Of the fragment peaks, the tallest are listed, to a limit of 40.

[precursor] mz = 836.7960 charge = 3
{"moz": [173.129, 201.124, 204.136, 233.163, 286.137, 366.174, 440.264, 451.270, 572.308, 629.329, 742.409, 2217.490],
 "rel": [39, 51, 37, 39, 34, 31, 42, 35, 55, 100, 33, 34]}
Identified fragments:
* 629.33 = y7
* 572.31 = y6
* 201.12 = b2
* 173.13 = a2
* 204.14 = y2
* 742.41 = y8
What it could be:
1) SLIDGLSFSLPPNGIVGVIGPN[+0.9840]GVGK 0.55

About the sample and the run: Biological source: Microbacterium sp. The sample: strain: HG3. Protease for the digest: trypsin. The instrument used was Q Exactive HF.